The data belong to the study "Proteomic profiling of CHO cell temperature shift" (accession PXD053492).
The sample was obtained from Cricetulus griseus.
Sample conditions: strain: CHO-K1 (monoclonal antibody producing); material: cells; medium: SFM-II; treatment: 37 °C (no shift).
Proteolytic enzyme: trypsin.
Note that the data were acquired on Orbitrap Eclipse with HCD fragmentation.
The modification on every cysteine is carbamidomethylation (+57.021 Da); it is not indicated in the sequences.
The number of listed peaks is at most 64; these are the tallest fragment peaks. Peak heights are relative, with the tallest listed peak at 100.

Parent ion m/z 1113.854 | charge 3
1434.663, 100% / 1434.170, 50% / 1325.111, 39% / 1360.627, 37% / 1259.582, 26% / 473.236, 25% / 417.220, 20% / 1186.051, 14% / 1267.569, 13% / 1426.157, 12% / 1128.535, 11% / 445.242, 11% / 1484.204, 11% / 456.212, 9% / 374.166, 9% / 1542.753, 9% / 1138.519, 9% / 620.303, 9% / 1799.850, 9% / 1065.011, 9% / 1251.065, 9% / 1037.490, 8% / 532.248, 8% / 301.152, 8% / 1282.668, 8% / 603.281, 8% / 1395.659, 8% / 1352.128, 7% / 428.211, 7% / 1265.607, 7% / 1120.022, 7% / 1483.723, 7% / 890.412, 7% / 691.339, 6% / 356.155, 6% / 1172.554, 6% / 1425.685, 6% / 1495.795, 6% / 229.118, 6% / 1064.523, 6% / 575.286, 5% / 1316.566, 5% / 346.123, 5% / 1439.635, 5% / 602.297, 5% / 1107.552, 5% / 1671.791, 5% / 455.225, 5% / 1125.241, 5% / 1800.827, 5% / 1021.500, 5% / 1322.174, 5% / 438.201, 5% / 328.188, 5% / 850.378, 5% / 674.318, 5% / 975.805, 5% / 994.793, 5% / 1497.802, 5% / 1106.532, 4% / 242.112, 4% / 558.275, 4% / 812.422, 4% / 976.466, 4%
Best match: ATSNVFAMFDQSQIQEFKETFNMIDQNR
Confidence in the match: very strong, 99%
Close rivals: n/a
Elemental formula: C145H219N39O48S2
Theoretical neutral mass: 3338.5336 Da
Bonds covered: 18 of 27
Source protein: Myosin regulatory light polypeptide 9 (LOC100773545, A0A3L7ICE3)
Position in protein: 18-45
Neutral mass: 3338.540 Da
Peak annotations:
229.118,internal ID
242.112,b3-H2O
301.152,internal SNV
356.155,b4-H2O
374.166,b4
417.220,y3
445.242,a5
455.225,b5-H2O
456.212,b5-NH3
473.236,b5
532.248,y4
602.297,b6-H2O
603.281,b6-NH3
620.303,b6
674.318,b7-NH3
691.339,b7
890.412,y7
1037.490,y8
1064.523,y17^2+
1120.022,y18-NH3^2+
1128.535,y18^2+
1138.519,y9
1186.051,y19^2+
1251.065,y20-NH3^2+
1259.582,y20^2+
1267.569,y10
1325.111,y21^2+
1352.128,y22-NH3^2+
1360.627,y22^2+
1395.659,y11
1434.170,y23^2+
1434.663,y23^2+ M+1
1483.723,y24^2+
1542.753,y12
1671.791,y13
1799.850,y14